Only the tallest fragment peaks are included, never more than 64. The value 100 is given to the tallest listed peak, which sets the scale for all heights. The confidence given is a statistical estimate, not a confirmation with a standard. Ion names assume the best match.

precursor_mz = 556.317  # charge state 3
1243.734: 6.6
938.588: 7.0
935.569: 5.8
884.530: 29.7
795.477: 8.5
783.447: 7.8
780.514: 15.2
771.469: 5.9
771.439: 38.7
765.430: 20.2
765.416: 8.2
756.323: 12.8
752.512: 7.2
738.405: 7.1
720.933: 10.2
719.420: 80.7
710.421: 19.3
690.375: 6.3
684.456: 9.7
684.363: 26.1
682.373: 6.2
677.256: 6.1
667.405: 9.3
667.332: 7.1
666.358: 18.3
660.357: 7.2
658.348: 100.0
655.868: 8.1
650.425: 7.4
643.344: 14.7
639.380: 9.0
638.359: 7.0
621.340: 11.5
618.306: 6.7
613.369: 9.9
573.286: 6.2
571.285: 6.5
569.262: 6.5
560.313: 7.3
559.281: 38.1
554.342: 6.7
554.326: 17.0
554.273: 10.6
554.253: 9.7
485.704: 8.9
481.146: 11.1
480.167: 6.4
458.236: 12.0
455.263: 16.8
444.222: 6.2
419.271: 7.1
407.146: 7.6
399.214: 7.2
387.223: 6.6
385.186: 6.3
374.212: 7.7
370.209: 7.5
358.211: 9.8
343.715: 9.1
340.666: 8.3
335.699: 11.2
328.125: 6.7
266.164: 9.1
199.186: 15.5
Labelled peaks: [(458.236, "y4"), (559.281, "y5"), (658.348, "y6"), (771.439, "y7"), (884.530, "y8"), (1243.734, "y11"), (719.420, "y13^2"), (571.285, "b5"), (684.363, "b6"), (783.447, "b7"), (613.369, "y11-H2O^2"), (710.421, "y13-H2O^2"), (554.253, "b5-NH3"), (666.358, "b6-H2O"), (667.332, "b6-NH3"), (765.430, "b7-H2O"), (358.211, "int(PFL)"), (455.263, "int(PPFL)")]
Ranking: {"QTPPFLVLLVTSSHK": "very strong, 99%"}
Backbone bonds with an ion: 9 of 14
Taxon: Homo sapiens
Observed mass: 1665.929 Da

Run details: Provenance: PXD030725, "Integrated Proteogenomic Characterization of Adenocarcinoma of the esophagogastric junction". Organism of origin: Homo sapiens. The sample: material: esophagogastric junction tissue. Enzyme used for proteolysis: trypsin. Instrument | autoflex.